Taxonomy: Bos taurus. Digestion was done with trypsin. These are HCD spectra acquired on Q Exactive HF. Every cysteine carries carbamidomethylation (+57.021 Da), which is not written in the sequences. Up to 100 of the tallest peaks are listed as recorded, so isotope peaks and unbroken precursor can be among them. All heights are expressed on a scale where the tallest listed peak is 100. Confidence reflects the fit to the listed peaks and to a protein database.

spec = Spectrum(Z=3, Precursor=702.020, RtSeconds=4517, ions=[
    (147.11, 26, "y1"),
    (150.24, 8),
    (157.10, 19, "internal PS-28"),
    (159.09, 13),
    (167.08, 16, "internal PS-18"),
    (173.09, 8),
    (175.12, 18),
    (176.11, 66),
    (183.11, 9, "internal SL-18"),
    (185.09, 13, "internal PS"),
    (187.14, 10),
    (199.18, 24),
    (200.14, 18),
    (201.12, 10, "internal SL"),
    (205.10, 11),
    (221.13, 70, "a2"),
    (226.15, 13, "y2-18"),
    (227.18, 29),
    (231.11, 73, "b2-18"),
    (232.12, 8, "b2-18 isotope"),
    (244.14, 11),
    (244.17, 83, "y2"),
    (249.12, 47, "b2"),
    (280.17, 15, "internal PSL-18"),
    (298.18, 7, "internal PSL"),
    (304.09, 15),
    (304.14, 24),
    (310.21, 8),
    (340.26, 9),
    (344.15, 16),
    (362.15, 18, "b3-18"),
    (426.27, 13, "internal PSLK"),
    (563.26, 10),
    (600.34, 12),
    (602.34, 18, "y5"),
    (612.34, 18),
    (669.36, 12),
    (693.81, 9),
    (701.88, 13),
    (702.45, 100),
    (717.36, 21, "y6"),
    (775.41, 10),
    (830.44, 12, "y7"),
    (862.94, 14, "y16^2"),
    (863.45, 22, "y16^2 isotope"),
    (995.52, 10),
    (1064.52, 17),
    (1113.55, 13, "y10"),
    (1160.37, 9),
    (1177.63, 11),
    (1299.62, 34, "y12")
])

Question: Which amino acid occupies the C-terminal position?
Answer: Lysine, i.e. K.

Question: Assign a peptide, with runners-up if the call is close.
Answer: FTMPSLKGEGPELDMNLPK
Match probability: 99%

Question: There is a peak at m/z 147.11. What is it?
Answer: The signal at m/z 147.11 corresponds to y1, namely the last residue (K), charge 1+.